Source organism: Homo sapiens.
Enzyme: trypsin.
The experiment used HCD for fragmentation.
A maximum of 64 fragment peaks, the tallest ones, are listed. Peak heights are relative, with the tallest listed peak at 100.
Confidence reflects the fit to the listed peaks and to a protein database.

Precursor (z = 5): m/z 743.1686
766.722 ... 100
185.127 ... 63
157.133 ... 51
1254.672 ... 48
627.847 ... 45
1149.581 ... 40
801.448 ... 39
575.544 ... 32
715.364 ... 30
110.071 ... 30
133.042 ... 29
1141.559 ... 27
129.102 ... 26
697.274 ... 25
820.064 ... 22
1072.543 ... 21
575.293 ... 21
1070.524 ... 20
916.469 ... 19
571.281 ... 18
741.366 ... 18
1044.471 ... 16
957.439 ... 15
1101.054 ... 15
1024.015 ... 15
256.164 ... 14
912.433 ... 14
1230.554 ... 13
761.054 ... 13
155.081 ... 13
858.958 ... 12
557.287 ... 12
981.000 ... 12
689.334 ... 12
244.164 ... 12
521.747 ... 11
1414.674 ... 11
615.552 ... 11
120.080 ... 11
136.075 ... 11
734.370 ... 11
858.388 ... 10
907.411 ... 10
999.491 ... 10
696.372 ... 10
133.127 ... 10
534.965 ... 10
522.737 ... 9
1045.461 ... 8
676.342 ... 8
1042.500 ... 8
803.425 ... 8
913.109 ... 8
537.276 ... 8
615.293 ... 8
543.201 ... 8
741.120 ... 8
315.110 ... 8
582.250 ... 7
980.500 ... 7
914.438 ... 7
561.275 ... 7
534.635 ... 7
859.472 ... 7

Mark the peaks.
* 766.722 = y20+++
* 185.127 = b2
* 157.133 = a2
* 627.847 = y10++
* 1149.581 = y20++
* 801.448 = y13++
* 715.364 = y18+++
* 110.071 = Imm-H
* 133.042 = Imm-C(cam)
* 1141.559 = b10
* 1072.543 = y18++
* 916.469 = y15++
* 571.281 = b10++
* 1101.054 = y19++
* 1024.015 = y17++
* 256.164 = b3
* 155.081 = internal PG
* 858.958 = y14++
* 981.000 = y16++ isotope
* 689.334 = y5
* 521.747 = b9++
* 1414.674 = b12
* 136.075 = Imm-Y
* 734.370 = y19+++
* 696.372 = y11++
* 534.965 = y13+++ isotope
* 543.201 = internal PSQDD
* 315.110 = internal C[Carbamidomethyl]PG
* 582.250 = internal PGPSQD
* 980.500 = y16++
* 914.438 = b8
* 561.275 = y4
* 534.635 = y13+++

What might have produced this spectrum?
LAATEQYHQVLC[Carbamidomethyl]PGPSQDDPLHPLNKLQEAWR
Conf.: 99%